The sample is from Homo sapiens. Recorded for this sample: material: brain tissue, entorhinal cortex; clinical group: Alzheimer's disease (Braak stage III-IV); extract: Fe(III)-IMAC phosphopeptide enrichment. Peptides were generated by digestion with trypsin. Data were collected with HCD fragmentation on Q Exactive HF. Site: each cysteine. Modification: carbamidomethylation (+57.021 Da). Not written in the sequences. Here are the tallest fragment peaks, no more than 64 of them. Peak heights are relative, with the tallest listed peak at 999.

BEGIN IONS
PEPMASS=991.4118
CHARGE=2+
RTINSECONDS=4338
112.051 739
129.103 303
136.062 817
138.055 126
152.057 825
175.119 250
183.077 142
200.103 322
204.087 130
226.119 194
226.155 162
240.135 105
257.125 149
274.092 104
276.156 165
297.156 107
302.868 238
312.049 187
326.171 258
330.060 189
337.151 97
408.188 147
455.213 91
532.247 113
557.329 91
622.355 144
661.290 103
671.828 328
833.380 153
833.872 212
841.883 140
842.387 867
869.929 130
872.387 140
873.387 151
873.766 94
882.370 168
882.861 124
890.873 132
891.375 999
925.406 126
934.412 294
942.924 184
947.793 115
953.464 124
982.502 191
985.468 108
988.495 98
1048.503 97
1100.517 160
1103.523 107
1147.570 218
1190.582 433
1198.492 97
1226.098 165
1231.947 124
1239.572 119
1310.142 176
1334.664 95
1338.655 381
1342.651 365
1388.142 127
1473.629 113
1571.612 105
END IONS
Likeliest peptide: NSPLDEENLT(ph)QENQDR
Chance of being right: 90%
Theoretical neutral mass: 1980.8062 Da; Mass error: +1.4 ppm; Bond coverage: 4 of 15; Measured neutral mass: 1980.809 Da
Marked peaks:
175.12 → y1
882.37 → y14-NH3++
873.39 → y7-H3PO4 M+1
841.88 → y14-H3PO4++
872.39 → y7-H3PO4
890.87 → y14++
532.25 → y4
985.47 → y8-H3PO4
661.29 → y5